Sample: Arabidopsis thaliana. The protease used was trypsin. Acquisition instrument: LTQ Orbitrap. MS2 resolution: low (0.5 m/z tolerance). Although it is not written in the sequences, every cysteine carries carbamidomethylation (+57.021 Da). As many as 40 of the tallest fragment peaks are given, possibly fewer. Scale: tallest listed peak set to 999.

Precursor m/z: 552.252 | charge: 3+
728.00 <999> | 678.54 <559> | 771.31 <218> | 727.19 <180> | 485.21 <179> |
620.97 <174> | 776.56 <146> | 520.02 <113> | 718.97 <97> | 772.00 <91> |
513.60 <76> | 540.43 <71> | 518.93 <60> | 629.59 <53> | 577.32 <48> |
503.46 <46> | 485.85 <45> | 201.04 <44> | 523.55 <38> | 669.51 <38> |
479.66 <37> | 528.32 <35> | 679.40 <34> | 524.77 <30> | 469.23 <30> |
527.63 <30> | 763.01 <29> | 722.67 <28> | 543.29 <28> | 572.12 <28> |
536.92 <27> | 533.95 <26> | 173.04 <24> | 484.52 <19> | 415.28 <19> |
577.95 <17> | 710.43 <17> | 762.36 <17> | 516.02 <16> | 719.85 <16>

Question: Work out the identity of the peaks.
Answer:
469.23,y7^2
533.95,y8^2 +E
577.32,y9^2 +S
620.97,y10^2 +S
678.54,y11^2 +D
728.00,y12^2 +V
771.31,y13^2 +S
201.04,b2 +LS
415.28,b4 +VD
629.59,y11-H3PO4^2
718.97,y12-H2O^2
173.04,a2
485.21,y8-H3PO4^2 or b5-NH3
520.02,precursor-H3PO4^3

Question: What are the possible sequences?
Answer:
* LSVDSSENQS[Phospho]PQKR | 98%

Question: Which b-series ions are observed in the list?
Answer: b2 and b4.

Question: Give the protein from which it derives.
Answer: Transcription initiation factor TFIID subunit 6 (TAF6, Q9MAU3), residues 425 to 438; number of other genes with the same peptide: 4.

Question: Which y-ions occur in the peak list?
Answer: y7, y8, y9, y10, y11, y12 and y13.